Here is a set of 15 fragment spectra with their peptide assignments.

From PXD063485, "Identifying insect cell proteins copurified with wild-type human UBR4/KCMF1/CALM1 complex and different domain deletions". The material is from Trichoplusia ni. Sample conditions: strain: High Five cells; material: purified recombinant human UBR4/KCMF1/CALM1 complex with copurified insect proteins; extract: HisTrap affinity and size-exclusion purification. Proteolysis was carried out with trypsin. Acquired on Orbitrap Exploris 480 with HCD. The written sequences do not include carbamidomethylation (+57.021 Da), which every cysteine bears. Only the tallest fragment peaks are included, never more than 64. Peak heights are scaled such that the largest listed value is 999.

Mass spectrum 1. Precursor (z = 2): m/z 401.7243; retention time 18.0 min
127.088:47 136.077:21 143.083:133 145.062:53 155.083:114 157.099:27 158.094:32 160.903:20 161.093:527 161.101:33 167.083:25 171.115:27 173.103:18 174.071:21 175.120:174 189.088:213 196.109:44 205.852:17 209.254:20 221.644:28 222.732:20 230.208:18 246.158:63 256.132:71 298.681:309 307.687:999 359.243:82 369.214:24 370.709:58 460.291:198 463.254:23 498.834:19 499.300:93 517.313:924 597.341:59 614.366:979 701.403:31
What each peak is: y1 +R at 175.120; y2 +A at 246.158; y3 +L at 359.243; y4 +T at 460.291; y5 +G at 517.313; y6 +P at 614.366; y6++ at 307.687; y7 +S at 701.403; b2 +TS at 189.088; y1-NH3 at 158.094; y4-H2O++ at 221.644; y5-H2O at 499.300; y6-NH3 at 597.341; y6-H2O++ at 298.681; a2 at 161.093; internal PG-CO at 127.088; internal PG at 155.083; internal PGT at 256.132; internal PGTL at 369.214
Match: TSPGTLAR
Probability correct: 99%
Backbone bonds with an ion: 7 of 7
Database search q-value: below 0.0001
Protein: Cleavage and polyadenylation specificity factor subunit 2 (LOC113492478, A0A7E5VBS3)
Residues whose order the peaks leave open: none

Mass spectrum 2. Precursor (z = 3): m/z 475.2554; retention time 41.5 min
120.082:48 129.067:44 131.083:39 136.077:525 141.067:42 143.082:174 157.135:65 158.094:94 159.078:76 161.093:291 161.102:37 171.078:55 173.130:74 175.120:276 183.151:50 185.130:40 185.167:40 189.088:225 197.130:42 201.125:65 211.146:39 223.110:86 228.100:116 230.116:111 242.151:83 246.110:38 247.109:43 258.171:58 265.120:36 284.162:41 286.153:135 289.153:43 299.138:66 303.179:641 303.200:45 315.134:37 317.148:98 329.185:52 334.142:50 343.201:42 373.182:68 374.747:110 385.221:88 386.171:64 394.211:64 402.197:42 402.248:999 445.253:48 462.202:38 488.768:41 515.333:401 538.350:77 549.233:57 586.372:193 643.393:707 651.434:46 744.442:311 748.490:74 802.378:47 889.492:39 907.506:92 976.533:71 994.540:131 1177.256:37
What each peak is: y1 +R at 175.120; y3 +GA at 303.179; y4 +V at 402.248; y5 +I at 515.333; y5++ at 258.171; y6 +A at 586.372; y7 +G at 643.393; y8 +T at 744.442; y9 +Y at 907.506; y10 +S at 994.540; b2 +ST at 189.088; b3 +G at 246.110; b4 +A at 317.148; y1-NH3 at 158.094; y3-NH3 at 286.153; y4-NH3 at 385.221; y9-H2O at 889.492; y9-H2O++ at 445.253; y10-H2O at 976.533; y10-H2O++ at 488.768; b2-H2O at 171.078; b3-H2O at 228.100; b4-H2O at 299.138; a2 at 161.093; a4 at 289.153; internal GA at 129.067; internal TG-CO at 131.083; internal TG-H2O at 141.067; internal AL-CO at 157.135; internal TG at 159.078; internal LS-CO at 173.130; internal AL at 185.130; internal LS at 201.125; internal TGA at 230.116; internal GAL at 242.151; internal YT-H2O at 247.109; internal YT at 265.120; internal GALS at 329.185; internal TGAL at 343.201; imm. Y at 136.077
Match: STGALSYTGAIVGAR
Probability correct: 99%
Backbone bonds with an ion: 12 of 14
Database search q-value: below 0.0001
Protein: Ankyrin repeat domain-containing protein 17 isoform X1 (LOC113496677, A0A7E5VUF2)
Residues whose order the peaks leave open: S1-T2, G13-A14

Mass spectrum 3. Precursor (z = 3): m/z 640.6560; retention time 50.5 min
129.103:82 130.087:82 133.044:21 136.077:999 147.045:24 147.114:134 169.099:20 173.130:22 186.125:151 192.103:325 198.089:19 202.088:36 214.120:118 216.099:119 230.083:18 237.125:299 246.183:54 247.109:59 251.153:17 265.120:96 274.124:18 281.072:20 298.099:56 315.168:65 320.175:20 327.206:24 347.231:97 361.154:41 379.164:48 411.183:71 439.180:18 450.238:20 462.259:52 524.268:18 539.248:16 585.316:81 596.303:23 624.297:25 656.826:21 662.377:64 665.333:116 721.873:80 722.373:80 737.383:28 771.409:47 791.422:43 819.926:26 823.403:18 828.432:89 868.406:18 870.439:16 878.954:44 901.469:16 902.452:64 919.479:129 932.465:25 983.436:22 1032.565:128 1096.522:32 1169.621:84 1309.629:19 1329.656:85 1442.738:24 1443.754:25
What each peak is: y1 +K at 147.114; y2 +V at 246.183; y3 +T at 347.231; y4 +D at 462.259; y6 +SL at 662.377; y7 +E at 791.422; y8 +Q at 919.479; y9 +I at 1032.565; y10 +H at 1169.621; y10++ at 585.316; y11 +C at 1329.656; y11++ at 665.333; y12 +I at 1442.738; y12++ at 721.873; y13++ +V at 771.409; y14++ +N at 828.432; y15++ +T at 878.954; b2 +YT at 265.120; b3 +N at 379.164; y1-H2O at 129.103; y1-NH3 at 130.087; y8-H2O at 901.469; y8-NH3 at 902.452; y15-NH3++ at 870.439; b2-H2O at 247.109; b3-H2O at 361.154; a2 at 237.125; internal NV-CO at 186.125; internal TN-H2O at 198.089; internal NV at 214.120; internal TN at 216.099; internal HI at 251.153; internal IC at 274.124; internal CH at 298.099; internal TNV at 315.168; internal NVI at 327.206; internal ICH at 411.183; internal ICHI at 524.268; imm. C(cam) at 133.044; imm. Y at 136.077; y12++ isotope at 722.373
Match: YTNVICHIQESLDTVK
Probability correct: 99%
Backbone bonds with an ion: 14 of 15
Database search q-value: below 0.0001
Protein: non-specific serine/threonine protein kinase (LOC113492874, A0A7E5VDN2)
Residues whose order the peaks leave open: S11-L12

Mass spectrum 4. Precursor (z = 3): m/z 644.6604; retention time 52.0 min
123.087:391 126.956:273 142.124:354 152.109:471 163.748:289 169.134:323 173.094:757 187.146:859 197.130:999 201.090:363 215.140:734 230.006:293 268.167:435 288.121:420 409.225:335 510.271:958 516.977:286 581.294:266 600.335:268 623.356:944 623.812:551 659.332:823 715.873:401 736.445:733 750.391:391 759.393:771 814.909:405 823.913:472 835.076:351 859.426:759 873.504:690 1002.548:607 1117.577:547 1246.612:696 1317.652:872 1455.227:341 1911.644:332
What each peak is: y3 +FSR at 409.225; y4 +T at 510.271; y5 +L at 623.356; y6 +L at 736.445; y7 +H at 873.504; y8 +E at 1002.548; y9 +D at 1117.577; y10 +E at 1246.612; y10++ at 623.812; y11 +A at 1317.652; y11++ at 659.332; y12++ +L at 715.873; y13++ +S at 759.393; y14++ +E at 823.913; y15++ +A at 859.426; b2 +LT at 215.140; y13-H2O++ at 750.391; y14-H2O++ at 814.909; b2-H2O at 197.130; b3-H2O at 268.167; a2 at 187.146; internal TA at 173.094; internal AE at 201.090; internal AES at 288.121
Match: LTAESLAEDEHLLTFSR
Probability correct: 99%
Backbone bonds with an ion: 13 of 16
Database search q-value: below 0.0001
Protein: Uncharacterized protein LOC113495565 isoform X1 (LOC113495565, A0A7E5VPN9)
Residues whose order the peaks leave open: L1-T2, F15-R17

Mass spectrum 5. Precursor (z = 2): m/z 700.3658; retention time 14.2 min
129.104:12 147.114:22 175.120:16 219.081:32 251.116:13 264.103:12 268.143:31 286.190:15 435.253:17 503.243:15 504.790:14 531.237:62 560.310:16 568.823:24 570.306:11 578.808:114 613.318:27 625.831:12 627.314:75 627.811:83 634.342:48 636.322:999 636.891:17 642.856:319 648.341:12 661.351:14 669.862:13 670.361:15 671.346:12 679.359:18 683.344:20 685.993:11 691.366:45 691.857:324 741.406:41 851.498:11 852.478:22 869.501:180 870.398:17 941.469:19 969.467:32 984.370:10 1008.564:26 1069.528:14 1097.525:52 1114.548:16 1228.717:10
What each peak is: y1 +K at 147.114; y7 at 869.501; y7++ at 435.253; y10++ +MQR at 642.856; b4 at 531.237; b7 +PQN at 870.398; b8 +V at 969.467; b9 +Q at 1097.525; b10++ +R at 627.314; y1-H2O at 129.104; y2-NH3 at 286.190; y7-NH3 at 852.478; y8-NH3++ at 504.790; y9-NH3++ at 568.823; y10-NH3++ at 634.342; a2 at 219.081; a4 at 503.243; a8 at 941.469; a9 at 1069.528; precursor-H2O++ at 691.366; precursor-NH3++ at 691.857; b10++ isotope at 627.811
Match: DMQRPQNVQRK
Probability correct: 99%
Backbone bonds with an ion: 6 of 10
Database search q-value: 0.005
Protein: 40S ribosomal protein S26 (LOC113503792, A0A7E5WLS0)
Residues whose order the peaks leave open: M2-R4, P5-N7

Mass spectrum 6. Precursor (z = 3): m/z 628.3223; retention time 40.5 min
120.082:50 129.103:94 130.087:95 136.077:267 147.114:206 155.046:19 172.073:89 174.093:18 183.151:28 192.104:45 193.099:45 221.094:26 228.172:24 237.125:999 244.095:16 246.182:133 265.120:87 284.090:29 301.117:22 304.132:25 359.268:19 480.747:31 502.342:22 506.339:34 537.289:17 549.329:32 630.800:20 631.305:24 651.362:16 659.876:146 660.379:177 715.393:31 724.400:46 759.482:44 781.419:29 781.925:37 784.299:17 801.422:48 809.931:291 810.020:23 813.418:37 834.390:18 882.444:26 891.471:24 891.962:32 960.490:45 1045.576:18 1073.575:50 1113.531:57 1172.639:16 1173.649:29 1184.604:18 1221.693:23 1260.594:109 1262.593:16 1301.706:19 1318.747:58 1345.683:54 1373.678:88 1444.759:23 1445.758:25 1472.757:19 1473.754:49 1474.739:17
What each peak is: y1 +K at 147.114; y2 +V at 246.182; y3 +I at 359.268; y4 +F at 506.339; y10 at 1221.693; y11 +P at 1318.747; y11++ at 659.876; y12++ +E at 724.400; y13++ +N at 781.419; y14++ +G at 809.931; y15++ +Y at 891.471; b2 +TY at 265.120; y1-H2O at 129.103; y1-NH3 at 130.087; y2-H2O at 228.172; y11-NH3++ at 651.362; y12-H2O++ at 715.393; y14-NH3++ at 801.422; b3-H2O at 304.132; a2 at 237.125; internal GN at 172.073; internal YG-CO at 193.099; internal YG at 221.094; internal NE at 244.095; internal GNE at 301.117; imm. F at 120.082; imm. Y at 136.077; y11++ isotope at 660.379; y13++ isotope at 781.925
Match: TYGNEPLTTREDFIVK
Probability correct: 99%
Backbone bonds with an ion: 10 of 15
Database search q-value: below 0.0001
Residues whose order the peaks leave open: L7-D12

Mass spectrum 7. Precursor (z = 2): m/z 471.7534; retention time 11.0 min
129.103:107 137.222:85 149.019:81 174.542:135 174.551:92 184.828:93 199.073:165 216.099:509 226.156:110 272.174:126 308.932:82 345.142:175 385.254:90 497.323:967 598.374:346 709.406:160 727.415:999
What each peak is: y2 +PR at 272.174; y4 +PK at 497.323; y5 +T at 598.374; y6 +E at 727.415; b2 +SQ at 216.099; b3 +E at 345.142; y6-H2O at 709.406; b2-NH3 at 199.073; internal PK at 226.156
Match: SQETPKPR
Probability correct: 99%
Backbone bonds with an ion: 4 of 7
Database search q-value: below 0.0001
Protein: Venom dipeptidyl peptidase 4 (LOC113501552, A0A7E5WD01)
Residues whose order the peaks leave open: S1-Q2, P5-K6, P7-R8

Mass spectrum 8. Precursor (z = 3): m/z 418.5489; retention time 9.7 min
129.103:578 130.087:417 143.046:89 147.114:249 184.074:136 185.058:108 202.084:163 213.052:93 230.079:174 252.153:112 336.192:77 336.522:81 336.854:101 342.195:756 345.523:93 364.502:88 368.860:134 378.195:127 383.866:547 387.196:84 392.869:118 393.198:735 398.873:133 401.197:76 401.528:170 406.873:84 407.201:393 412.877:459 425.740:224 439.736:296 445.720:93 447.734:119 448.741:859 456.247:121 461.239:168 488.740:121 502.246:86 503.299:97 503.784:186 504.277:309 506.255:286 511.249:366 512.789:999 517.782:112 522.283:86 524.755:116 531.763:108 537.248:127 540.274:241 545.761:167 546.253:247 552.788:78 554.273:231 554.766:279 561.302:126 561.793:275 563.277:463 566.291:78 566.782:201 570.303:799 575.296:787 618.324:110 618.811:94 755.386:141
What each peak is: y1 +K at 147.114; y4 +RAE at 503.299; y4++ at 252.153; y5 +D at 618.324; y6 +H at 755.386; y6++ at 378.195; y7++ +R at 456.247; y8++ +I at 512.789; y8+++ at 342.195; y9++ +D at 570.303; b2 +ND at 230.079; b9++ at 554.273; y1-H2O at 129.103; y1-NH3 at 130.087; y7-NH3++ at 447.734; y8-H2O++ at 503.784; y8-NH3++ at 504.277; y9-H2O++ at 561.302; y9-NH3++ at 561.793; b2-NH3 at 213.052; b7-NH3++ at 445.720; b9-NH3++ at 545.761; a2 at 202.084; precursor-NH3+++ at 412.877; internal DIRH at 522.283
Match: NDIRHDRAEK
Probability correct: 99%
Backbone bonds with an ion: 7 of 9
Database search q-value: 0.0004
Protein: Uncharacterized protein LOC113496134 (LOC113496134, A0A7E5VRY9)
Residues whose order the peaks leave open: R7-E9

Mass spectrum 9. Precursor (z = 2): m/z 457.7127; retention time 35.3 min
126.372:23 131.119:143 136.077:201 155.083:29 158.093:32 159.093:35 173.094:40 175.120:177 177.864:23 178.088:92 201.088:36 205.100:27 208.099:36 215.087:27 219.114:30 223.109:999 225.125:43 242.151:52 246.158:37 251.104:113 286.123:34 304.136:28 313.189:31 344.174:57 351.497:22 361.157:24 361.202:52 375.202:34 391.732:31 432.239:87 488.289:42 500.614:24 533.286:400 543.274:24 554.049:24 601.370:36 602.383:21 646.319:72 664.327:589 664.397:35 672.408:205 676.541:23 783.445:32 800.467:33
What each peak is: y1 +R at 175.120; y2 +W at 361.202; y3 +A at 432.239; y4 +T at 533.286; y5 +M at 664.327; b2 +SY at 251.104; y1-NH3 at 158.093; y2-NH3 at 344.174; y5-H2O at 646.319; a2 at 223.109; internal TA-H2O at 155.083; internal TA at 173.094; internal MTA-H2O at 286.123; internal MTA at 304.136; imm. Y at 136.077; imm. W at 159.093
Match: SYMTAWR
Probability correct: 99%
Backbone bonds with an ion: 5 of 6
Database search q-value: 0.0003
Protein: Small ribosomal subunit protein bS16m (LOC113496066, A0A7E5VRK2)
Residues whose order the peaks leave open: S1-Y2

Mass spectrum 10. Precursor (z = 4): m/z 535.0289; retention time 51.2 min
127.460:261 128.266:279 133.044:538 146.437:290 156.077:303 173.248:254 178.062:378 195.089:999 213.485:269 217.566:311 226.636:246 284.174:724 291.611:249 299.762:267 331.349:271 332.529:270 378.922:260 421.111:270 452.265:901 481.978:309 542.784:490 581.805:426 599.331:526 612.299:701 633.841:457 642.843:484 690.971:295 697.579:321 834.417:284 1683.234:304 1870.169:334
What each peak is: y2 +HK at 284.174; y4 +PA at 452.265; y4++ at 226.636; y5 +C at 612.299; b2 +GH at 195.089; b9 at 834.417; b11++ +HL at 542.784; b12++ +L at 599.331; b13++ +S at 642.843; b13-H2O++ at 633.841; imm. C(cam) at 133.044
Match: GHGPLTEAAHLLSQICPAHK
Probability correct: 90%
Backbone bonds with an ion: 8 of 19
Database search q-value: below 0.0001
Protein: ubiquitinyl hydrolase 1 (LOC113492721, A0A7E5VD15)
Residues whose order the peaks leave open: G1-H2, G3-A9, H10-L11, Q14-I15, P17-A18, H19-K20

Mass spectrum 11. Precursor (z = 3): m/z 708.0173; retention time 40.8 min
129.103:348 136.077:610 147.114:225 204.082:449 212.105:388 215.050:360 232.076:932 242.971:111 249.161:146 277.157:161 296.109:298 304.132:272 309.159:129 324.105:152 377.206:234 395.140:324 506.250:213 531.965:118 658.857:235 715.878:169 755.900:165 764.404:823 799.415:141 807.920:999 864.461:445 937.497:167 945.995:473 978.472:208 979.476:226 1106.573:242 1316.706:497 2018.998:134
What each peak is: y1 +K at 147.114; y3 +TE at 377.206; y4 +E at 506.250; y8 at 978.472; y9 +K at 1106.573; y11 +PL at 1316.706; y11++ at 658.857; y12++ +N at 715.878; y13++ +P at 764.404; y14++ +S at 807.920; y15++ +L at 864.461; y16++ +Y at 945.995; b2 +AC at 232.076; b3 +Y at 395.140; y1-H2O at 129.103; y14-NH3++ at 799.415; b17-H2O++ at 979.476; a2 at 204.082; internal PN at 212.105; internal YL-CO at 249.161; internal YL at 277.157; internal CY-CO at 296.109; internal PNP at 309.159; internal CY at 324.105; imm. Y at 136.077
Match: ACYLSPNPLKEETLETEK
Probability correct: 99%
Backbone bonds with an ion: 11 of 17
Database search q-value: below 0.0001
Protein: Beta-centractin (LOC113492327, A0A7E5VBD2)
Residues whose order the peaks leave open: A1-C2, P8-L9, E11-L14, T16-E17

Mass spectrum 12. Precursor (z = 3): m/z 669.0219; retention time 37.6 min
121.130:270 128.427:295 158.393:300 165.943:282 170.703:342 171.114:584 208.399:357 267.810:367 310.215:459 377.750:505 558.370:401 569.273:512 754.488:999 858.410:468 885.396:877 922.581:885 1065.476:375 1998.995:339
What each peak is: y5 at 558.370; y7 +PV at 754.488; y7++ at 377.750; y9 +PA at 922.581; b5 at 569.273; b8 +VCG at 885.396; b10-H2O at 1065.476; internal PVI at 310.215
Match: APRDEVCGPTPAPVIIANK
Probability correct: 90%
Backbone bonds with an ion: 5 of 18
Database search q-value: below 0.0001
Protein: LOW QUALITY PROTEIN: baculoviral IAP repeat-containing protein 6-like (LOC113492500, A0A7E5VBV7)
Residues whose order the peaks leave open: A1-E5, V6-G8, P9-T10, P11-A12, P13-V14, I15-K19

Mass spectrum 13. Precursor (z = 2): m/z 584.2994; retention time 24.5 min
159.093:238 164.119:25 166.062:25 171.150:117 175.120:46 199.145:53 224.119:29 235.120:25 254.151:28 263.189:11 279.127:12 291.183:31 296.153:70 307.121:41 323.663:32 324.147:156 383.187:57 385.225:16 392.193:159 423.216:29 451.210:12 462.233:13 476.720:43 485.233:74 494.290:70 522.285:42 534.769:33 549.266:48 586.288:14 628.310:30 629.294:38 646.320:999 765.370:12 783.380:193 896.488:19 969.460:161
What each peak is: y1 +R at 175.120; y4 +GTE at 462.233; y5 +S at 549.266; y6 +P at 646.320; y6++ at 323.663; y7 +H at 783.380; y7++ at 392.193; y8 +W at 969.460; y8++ at 485.233; y9++ +V at 534.769; b2 +VV at 199.145; b3 +W at 385.225; b4 +H at 522.285; y6-H2O at 628.310; y6-NH3 at 629.294; y7-H2O at 765.370; y7-H2O++ at 383.187; y8-NH3++ at 476.720; a2 at 171.150; a4 at 494.290; internal HP at 235.120; internal WH-CO at 296.153; internal WH at 324.147; internal VWH at 423.216; imm. W at 159.093
Match: VVWHPSGTER
Probability correct: 99%
Backbone bonds with an ion: 7 of 9
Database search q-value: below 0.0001
Protein: (E3-independent) E2 ubiquitin-conjugating enzyme (LOC113508721, A0A7E5X590)
Residues whose order the peaks leave open: G7-E9

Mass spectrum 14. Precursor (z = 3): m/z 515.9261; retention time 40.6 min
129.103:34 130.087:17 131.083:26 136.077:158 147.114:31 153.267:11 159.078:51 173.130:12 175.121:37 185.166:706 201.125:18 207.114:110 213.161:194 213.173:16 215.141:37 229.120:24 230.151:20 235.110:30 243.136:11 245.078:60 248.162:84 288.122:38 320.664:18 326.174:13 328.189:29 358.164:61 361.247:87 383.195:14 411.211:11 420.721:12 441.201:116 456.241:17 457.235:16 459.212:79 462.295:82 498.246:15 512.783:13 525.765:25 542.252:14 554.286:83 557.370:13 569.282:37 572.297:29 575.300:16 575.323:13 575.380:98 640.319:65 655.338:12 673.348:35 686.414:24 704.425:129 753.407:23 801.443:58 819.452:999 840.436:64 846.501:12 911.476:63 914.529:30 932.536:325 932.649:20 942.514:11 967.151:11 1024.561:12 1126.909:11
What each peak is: y1 +R at 175.121; y4 +HAD at 498.246; y5 +A at 569.282; y6 +A at 640.319; y6++ at 320.664; y7 +L at 753.407; y8 +S at 840.436; y8++ at 420.721; y9 +A at 911.476; y9++ at 456.241; y10 +L at 1024.561; y10++ at 512.783; b2 +AY at 235.110; a2 at 207.114; imm. Y at 136.077
Match: AYSAELASLAAHADR
Probability correct: 90%
Backbone bonds with an ion: 9 of 14
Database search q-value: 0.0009
Protein: Spectrin beta chain, non-erythrocytic 1 isoform X1 (LOC113507246, A0A7E5WZP3)
Residues whose order the peaks leave open: A1-Y2, S3-E5, H12-D14

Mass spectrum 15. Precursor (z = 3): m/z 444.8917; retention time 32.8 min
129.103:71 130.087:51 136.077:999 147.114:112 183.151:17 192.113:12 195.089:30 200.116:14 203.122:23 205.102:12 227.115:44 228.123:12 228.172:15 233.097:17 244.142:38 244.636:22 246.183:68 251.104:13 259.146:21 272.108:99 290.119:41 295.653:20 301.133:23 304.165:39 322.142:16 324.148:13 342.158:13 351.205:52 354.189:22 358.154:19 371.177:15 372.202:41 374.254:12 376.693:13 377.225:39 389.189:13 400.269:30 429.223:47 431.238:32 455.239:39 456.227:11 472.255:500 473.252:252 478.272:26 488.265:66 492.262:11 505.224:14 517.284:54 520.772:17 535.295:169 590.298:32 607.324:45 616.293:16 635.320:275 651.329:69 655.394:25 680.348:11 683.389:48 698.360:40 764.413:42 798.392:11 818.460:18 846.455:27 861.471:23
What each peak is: y1 +K at 147.114; y2 +V at 246.183; y3 +M at 377.225; y4 +T at 478.272; y5 +G at 535.295; y6 +Y at 698.360; b2 +SR at 244.142; b4 +ID at 472.255; b5 +Y at 635.320; b6 +Y at 798.392; y1-H2O at 129.103; y1-NH3 at 130.087; y2-H2O at 228.172; y5-H2O at 517.284; y5-H2O++ at 259.146; y6-H2O at 680.348; b2-NH3 at 227.115; a5 at 607.324; internal TM-CO at 205.102; internal TM at 233.097; internal GTM-H2O at 272.108; internal GTM at 290.119; internal YGT at 322.142; internal GTMV at 389.189; imm. Y at 136.077
Match: SRIDYYGTMVK
Probability correct: 99%
Backbone bonds with an ion: 8 of 10
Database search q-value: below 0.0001
Protein: Digestive cysteine proteinase 2 (LOC113494464, A0A7E5VJZ2)
Residues whose order the peaks leave open: S1-R2, I3-D4